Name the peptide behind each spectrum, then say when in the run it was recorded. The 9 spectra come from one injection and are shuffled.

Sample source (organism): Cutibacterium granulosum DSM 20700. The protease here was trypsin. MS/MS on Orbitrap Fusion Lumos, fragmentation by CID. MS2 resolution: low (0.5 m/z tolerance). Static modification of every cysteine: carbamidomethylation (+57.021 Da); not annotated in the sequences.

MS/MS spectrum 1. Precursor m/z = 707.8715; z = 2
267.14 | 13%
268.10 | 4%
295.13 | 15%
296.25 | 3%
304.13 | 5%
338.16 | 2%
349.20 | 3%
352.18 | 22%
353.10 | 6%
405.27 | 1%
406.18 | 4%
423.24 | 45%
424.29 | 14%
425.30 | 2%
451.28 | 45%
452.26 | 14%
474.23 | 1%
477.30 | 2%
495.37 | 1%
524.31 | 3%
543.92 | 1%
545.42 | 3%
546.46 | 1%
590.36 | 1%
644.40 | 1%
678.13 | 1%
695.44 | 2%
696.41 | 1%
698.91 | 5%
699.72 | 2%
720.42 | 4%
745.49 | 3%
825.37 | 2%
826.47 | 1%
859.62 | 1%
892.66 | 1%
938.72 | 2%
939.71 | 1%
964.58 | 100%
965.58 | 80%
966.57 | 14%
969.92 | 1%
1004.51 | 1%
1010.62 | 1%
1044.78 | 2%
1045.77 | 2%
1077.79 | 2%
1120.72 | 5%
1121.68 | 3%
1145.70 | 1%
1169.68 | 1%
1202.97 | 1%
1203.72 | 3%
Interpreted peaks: y3 +WYR 524.31, y5 +PV 720.42, y7 +PF 964.58, y9 +GV 1120.72, b2 +FF 295.13, b3 +G 352.18, b4 +V 451.28, b6 +PF 695.44, a2 267.14, a4 423.24, prec-H2O 2+ 698.91, b3 isotope 353.10, b4 isotope 452.26, y9 isotope 1121.68
Ranked matches:
#1 FFGVPFPVWYR: almost certain, 99%
tR = 76.2 min

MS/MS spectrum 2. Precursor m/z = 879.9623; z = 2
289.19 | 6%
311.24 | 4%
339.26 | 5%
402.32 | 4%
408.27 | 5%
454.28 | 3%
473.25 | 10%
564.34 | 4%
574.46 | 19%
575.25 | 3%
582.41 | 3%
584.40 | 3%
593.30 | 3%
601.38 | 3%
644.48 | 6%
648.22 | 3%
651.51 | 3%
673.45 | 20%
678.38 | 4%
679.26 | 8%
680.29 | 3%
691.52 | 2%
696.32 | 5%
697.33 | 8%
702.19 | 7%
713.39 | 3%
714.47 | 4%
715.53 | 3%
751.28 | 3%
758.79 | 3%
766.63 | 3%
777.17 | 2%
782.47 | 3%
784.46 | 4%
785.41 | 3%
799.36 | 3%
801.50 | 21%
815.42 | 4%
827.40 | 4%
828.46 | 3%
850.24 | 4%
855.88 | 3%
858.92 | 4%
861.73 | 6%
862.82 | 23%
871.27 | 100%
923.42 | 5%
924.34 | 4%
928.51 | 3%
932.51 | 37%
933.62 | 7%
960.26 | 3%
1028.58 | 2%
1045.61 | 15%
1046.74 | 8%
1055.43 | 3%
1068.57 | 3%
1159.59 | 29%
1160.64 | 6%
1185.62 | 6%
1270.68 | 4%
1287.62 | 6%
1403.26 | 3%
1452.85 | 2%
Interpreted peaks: y2 +NR 289.19, y3 +L 402.32, y4 +A 473.25, y5 +T 574.46, y6 +V 673.45, y7 +Q 801.50, y8 +M 932.51, y9 +L 1045.61, y10 +N 1159.59, y14 2+ 815.42, b6 714.47, b7 +L 827.40, b10 +MQV 1185.62, y7-NH3 784.46, y9-NH3 1028.58, y11-NH3 1270.68, b3-H2O 339.26, b4-H2O 454.28, b5-H2O 582.41, b6-H2O 696.32, b6-NH3 697.33, b9-H2O 1068.57, b13-H2O 1452.85, prec-H2O 2+ 871.27, y8 isotope 933.62, y9 isotope 1046.74, y10 isotope 1160.64
Ranked matches:
#1 ENLDKNLMQVTALNR: almost certain, 99%
tR = 40.5 min

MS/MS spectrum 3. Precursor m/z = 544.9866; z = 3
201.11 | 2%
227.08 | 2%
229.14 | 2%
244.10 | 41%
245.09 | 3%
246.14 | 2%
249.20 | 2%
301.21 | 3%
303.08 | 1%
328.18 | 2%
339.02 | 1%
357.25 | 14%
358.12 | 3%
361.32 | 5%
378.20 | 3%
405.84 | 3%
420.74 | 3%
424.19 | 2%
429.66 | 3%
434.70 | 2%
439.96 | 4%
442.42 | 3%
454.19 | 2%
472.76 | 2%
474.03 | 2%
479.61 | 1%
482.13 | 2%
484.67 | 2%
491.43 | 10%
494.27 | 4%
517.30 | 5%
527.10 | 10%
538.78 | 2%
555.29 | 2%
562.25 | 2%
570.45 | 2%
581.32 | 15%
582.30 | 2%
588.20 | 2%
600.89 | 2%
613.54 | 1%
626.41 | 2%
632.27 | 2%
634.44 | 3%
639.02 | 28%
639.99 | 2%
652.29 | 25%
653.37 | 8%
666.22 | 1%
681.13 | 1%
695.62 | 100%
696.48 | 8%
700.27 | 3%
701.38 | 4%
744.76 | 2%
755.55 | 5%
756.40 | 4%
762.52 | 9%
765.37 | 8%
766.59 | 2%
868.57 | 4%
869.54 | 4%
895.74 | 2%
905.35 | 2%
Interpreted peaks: y2 +PQ 244.10, y3 +L 357.25, y4 +H 494.27, y5 +S 581.32, y6 +A 652.29, y7 +L 765.37, y8 2+ +L 439.96, b4 442.42, b6 +LA 626.41, b7 +E 755.55, b7 2+ 378.20, b8 +L 868.57, b9 2+ +L 491.43, b10 2+ +A 527.10, b11 2+ +S 570.45, b12 2+ +H 639.02, b13 2+ +L 695.62, y2-NH3 227.08, y6-H2O 634.44, b4-H2O 424.19, y3 isotope 358.12, y5 isotope 582.30, y6 isotope 653.37
Ranked matches:
#1 RALTLAELLASHLPQ: almost certain, 99%
tR = 67.3 min

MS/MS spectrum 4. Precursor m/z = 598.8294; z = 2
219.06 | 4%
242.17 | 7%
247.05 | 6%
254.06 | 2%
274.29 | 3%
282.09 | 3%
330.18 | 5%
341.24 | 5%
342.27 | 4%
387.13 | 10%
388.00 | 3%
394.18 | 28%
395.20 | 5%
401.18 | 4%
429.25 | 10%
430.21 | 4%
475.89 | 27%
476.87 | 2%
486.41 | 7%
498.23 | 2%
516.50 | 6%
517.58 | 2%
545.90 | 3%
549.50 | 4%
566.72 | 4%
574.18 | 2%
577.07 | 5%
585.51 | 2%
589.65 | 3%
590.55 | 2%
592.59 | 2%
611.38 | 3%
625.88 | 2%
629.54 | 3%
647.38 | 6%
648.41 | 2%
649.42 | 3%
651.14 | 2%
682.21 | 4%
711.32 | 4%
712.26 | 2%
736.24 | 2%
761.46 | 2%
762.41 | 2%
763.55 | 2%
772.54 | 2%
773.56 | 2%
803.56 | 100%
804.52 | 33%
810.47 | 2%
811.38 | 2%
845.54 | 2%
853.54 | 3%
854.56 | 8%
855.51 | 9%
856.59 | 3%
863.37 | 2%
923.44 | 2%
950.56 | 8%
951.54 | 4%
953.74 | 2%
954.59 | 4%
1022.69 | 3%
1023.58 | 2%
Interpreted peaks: y2 +VR 274.29, y3 +L 387.13, y4 +V 486.41, y5 +Y 649.42, y7 +PG 803.56, y8 +M(+15.99) 950.56, y8 2+ 475.89, b2 +VF 247.05, b3 +M(+15.99) 394.18, b6 +PGY 711.32, b7 +V 810.47, b8 +L 923.44, b9 +V 1022.69, a2 219.06, y3 isotope 388.00, b3 isotope 395.20, b6 isotope 712.26, y7 isotope 804.52, y8 isotope 951.54, b9 isotope 1023.58
Ranked matches:
#1 VFM(+15.99)PGYVLVR: almost certain, 99%
tR = 49.9 min

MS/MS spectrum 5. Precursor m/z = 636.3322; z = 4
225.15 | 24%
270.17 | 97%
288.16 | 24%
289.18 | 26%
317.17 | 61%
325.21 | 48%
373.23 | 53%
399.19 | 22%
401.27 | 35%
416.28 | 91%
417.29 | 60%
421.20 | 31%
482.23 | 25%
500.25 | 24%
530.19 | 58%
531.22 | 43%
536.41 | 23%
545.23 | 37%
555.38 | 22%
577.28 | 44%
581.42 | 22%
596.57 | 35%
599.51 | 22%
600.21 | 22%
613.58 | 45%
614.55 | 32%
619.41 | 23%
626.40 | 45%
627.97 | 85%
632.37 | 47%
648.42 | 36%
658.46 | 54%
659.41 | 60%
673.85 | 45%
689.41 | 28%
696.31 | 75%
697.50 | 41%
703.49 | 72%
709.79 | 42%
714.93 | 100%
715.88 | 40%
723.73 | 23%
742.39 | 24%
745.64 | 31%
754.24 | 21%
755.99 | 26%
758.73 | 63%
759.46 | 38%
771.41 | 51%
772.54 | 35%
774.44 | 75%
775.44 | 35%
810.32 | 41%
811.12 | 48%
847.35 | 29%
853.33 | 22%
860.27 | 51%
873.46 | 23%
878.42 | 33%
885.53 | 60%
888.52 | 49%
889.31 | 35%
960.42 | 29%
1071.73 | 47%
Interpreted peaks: y3 +AAR 317.17, y4 +V 416.28, y5 +E 545.23, y6 +S 632.37, y7 +A 703.49, y8 +A 774.44, y9 +V 873.46, y13 2+ 659.41, y21 2+ 1071.73, y22 3+ +M 758.73, b3 +LGV 270.17, b4 +M 401.27, b9 878.42, b12 2+ +PIH 613.58, y4-NH3 399.19, y8 isotope 775.44
Ranked matches:
#1 LGVMGGTFDPIHHGHLVAASEVAAR: almost certain, 99%
tR = 46.2 min

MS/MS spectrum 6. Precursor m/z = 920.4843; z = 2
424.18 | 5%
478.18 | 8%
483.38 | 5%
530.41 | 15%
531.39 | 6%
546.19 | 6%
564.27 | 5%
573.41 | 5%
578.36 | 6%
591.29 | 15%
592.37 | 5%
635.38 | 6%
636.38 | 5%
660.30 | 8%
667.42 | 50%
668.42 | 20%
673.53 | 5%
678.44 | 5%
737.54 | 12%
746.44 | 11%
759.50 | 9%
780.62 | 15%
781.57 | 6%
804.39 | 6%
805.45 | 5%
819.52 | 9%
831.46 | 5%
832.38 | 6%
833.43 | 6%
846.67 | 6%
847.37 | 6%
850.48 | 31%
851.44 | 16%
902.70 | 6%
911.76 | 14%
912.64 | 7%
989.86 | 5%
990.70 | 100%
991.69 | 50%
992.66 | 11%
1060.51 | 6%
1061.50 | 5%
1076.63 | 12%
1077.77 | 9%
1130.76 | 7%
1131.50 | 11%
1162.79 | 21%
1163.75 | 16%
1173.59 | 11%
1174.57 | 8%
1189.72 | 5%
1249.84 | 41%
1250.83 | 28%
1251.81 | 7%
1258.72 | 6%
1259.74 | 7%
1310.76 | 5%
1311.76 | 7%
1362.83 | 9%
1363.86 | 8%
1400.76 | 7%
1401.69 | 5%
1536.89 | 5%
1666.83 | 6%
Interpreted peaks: y4 530.41, y5 +H 667.42, y6 +I 780.62, y8 +PL 990.70, y10 +GD 1162.79, y11 +S 1249.84, y12 +I 1362.83, b4 478.18, b5 +I 591.29, b6 +S 678.44, b8 +GD 850.48, b10 +PL 1060.51, b11 +I 1173.59, b12 +H 1310.76, b14 +LL 1536.89, b5-H2O 573.41, b6-H2O 660.30, b8-H2O 832.38, prec-H2O 2+ 911.76, y4 isotope 531.39, b5 isotope 592.37, y5 isotope 668.42, y6 isotope 781.57, b8 isotope 851.44, y8 isotope 991.69, b10 isotope 1061.50, y10 isotope 1163.75, b11 isotope 1174.57, y11 isotope 1250.83, y12 isotope 1363.86
Ranked matches:
#1 FSDQISGDPLIHLLER: almost certain, 99%
tR = 66.3 min

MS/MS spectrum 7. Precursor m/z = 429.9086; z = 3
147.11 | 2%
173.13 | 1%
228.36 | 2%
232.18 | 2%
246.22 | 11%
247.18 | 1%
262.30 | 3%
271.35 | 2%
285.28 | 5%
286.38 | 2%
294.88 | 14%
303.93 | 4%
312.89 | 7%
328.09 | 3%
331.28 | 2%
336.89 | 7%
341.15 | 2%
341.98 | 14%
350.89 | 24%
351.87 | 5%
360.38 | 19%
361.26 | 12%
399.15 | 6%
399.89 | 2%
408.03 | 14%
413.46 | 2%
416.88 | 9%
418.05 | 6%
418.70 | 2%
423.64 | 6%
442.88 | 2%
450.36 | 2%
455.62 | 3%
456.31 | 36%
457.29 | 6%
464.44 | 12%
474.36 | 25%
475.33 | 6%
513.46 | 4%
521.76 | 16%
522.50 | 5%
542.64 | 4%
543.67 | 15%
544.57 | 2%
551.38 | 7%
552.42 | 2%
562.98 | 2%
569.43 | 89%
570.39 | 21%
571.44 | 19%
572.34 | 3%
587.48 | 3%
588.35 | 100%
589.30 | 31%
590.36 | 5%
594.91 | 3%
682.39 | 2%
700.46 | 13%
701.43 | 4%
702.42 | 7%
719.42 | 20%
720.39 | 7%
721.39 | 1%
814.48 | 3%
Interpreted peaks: y1 +K 147.11, y2 +V 246.22, y3 +D 361.26, y4 +L 474.36, y5 +N 588.35, y5 2+ 294.88, y6 +M 719.42, y6 2+ 360.38, y7 2+ +L 416.88, b4 456.31, b5 +L 569.43, b5 2+ 285.28, b6 +M 700.46, b6 2+ 350.89, b7 +N 814.48, b8 2+ +L 464.44, b9 2+ +D 521.76, y6-NH3 702.42, b5-H2O 551.38, b6-H2O 2+ 341.98, b7 2+ or y7-H2O 2+ 408.03, y4 isotope 475.33, b5-H2O isotope 552.42, b5 isotope 570.39, y5 isotope 589.30, y6 isotope 720.39
Ranked matches:
#1 RLGELMNLDVK: almost certain, 99%
tR = 42.4 min

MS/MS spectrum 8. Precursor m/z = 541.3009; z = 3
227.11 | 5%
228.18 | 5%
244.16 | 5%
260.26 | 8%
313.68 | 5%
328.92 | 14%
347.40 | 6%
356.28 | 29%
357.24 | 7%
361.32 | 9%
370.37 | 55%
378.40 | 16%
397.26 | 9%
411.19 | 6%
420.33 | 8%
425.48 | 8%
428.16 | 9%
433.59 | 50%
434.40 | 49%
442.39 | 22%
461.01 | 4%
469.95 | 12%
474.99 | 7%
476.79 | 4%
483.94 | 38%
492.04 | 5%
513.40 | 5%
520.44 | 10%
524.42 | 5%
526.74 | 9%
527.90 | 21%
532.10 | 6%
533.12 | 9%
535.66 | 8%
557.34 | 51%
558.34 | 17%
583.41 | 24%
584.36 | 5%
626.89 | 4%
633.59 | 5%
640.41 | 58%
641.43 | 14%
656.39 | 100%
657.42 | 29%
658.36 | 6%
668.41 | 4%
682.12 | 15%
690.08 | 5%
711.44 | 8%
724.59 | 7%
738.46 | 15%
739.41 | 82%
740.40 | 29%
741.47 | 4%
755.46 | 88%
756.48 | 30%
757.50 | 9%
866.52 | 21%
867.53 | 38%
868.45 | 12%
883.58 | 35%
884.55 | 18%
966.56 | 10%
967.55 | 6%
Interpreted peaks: y2 +IK 260.26, y3 +H 397.26, y4 +C 557.34, y5 +V 656.39, y6 +V 755.46, y6 2+ 378.40, y7 +Q 883.58, y7 2+ 442.39, y8 2+ +V 492.04, y9 2+ +G 520.44, y11 2+ +PE 633.59, y12 2+ +L 690.08, b2 +SR 244.16, b5 +LPE 583.41, b6 +G 640.41, b7 +V 739.41, b7 2+ 370.37, b8 +Q 867.53, b9 +V 966.56, b9 2+ 483.94, b12 2+ +VCH 682.12, y7-NH3 866.52, b7-H2O 2+ 361.32, b10-H2O 2+ 524.42, b13 2+ or y6-NH3 738.46, prec-H2O 3+ 535.66, y4 isotope 558.34, b5 isotope 584.36, b6 isotope 641.43, y5 isotope 657.42, b7 isotope 740.40, y6 isotope 756.48, b8 isotope 868.45, y7 isotope 884.55, b9 isotope 967.55
Ranked matches:
#1 SRLPEGVQVVCHIK: almost certain, 99%
tR = 29.4 min

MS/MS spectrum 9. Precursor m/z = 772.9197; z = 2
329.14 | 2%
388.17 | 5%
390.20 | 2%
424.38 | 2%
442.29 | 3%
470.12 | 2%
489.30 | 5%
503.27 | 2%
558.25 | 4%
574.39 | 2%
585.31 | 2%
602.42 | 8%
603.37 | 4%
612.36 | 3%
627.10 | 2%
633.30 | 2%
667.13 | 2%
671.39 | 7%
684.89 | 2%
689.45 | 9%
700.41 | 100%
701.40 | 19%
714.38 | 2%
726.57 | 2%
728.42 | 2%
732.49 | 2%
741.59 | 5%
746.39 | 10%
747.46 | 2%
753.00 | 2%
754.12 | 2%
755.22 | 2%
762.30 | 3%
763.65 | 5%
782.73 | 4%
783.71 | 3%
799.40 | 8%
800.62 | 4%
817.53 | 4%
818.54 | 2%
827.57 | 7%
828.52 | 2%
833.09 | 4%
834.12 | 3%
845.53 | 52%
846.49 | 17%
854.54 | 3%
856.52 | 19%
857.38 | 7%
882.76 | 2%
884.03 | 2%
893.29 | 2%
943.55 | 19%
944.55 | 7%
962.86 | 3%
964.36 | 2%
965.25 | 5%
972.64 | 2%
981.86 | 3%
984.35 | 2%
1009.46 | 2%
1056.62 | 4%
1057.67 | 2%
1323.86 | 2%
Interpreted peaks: y5 603.37, y6 +P 700.41, y7 +V 799.40, y8 +G 856.52, y9 +S 943.55, y10 +L 1056.62, b4 489.30, b5 +L 602.42, b6 +S 689.45, b7 +G 746.39, b8 +V 845.53, b6-H2O 671.39, b7-H2O 728.42, b8-H2O 827.57, a8 817.53, y6 isotope 701.40, b7 isotope 747.46, b8 isotope 846.49, y8 isotope 857.38, y9 isotope 944.55, y10 isotope 1057.67
Ranked matches:
#1 VLFELSGVPEEVAR: almost certain, 99%
tR = 63.1 min